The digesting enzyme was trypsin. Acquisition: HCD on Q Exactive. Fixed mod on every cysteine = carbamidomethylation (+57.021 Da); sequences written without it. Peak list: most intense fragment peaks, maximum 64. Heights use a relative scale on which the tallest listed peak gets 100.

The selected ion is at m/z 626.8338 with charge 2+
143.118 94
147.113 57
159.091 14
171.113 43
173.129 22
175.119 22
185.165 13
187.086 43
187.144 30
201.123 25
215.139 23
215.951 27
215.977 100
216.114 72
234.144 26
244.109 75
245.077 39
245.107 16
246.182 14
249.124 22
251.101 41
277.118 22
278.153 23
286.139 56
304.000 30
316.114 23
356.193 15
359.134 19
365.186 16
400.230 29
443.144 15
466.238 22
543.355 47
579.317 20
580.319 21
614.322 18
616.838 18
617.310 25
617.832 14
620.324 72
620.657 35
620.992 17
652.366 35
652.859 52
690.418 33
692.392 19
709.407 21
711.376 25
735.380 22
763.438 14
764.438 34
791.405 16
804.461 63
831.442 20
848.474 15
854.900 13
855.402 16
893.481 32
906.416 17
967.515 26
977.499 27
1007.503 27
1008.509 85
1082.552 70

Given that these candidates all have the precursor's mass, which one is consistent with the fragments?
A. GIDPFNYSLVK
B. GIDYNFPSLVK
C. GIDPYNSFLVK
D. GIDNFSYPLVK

GIDYNFPSLVK, candidate B. Number of matched b and y ions: 7 for A, 9 for B, 7 for C and 7 for D.

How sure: almost certain
Annotated peaks:
- a2, 143.118
- y9, 1082.552
- y7, 804.461
- y1, 147.113
- b3, 286.139
- y5, 543.355
- b2, 171.113
- y6, 690.418
- y8, 967.515
- y2, 246.182
- precursor-H2O²⁺, 617.832
Further peaks fit a co-eluting peptide: GWDEALLTMSK, charge 2, m/z 625.81; its peaks: y2 234.144, b2 244.109, b3 359.134, y3 365.186, y5 579.317, y7 763.438, y9 1007.503